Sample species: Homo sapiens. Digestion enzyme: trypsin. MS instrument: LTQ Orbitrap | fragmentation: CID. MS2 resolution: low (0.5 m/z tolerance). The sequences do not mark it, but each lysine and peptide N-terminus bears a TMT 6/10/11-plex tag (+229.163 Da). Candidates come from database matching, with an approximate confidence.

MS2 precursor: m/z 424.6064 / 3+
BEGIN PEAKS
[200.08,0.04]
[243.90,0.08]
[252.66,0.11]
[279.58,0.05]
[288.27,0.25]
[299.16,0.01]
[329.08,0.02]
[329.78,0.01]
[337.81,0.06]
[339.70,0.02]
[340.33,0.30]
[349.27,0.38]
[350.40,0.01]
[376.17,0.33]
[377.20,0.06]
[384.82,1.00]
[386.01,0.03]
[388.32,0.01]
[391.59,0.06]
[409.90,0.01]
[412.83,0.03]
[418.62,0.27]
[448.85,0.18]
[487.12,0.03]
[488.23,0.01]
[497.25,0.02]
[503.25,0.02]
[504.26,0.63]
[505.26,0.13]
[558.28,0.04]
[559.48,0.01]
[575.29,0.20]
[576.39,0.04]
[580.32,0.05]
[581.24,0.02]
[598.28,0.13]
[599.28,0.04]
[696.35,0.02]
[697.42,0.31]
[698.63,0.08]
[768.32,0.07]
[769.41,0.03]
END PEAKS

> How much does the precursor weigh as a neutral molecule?
(m/z − 1.00728) × 3 = 1270.797 Da.

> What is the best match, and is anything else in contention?
GPLTVAQK
Est. probability: 99%

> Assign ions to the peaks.
252.66 y2++, 288.27 y3++, 337.81 y4++, 340.33 b5-H2O++, 349.27 b5++, 376.17 y1, 377.20 y1 isotope, 384.82 b6++, 418.62 parent-H2O+++, 448.85 b7++, 497.25 b3, 504.26 y2, 505.26 y2 isotope, 558.28 y3-NH3, 575.29 y3, 576.39 y3 isotope, 580.32 b4-H2O, 581.24 b4-H2O isotope, 598.28 b4, 599.28 b4 isotope, 697.42 b5, 768.32 b6, 769.41 b6 isotope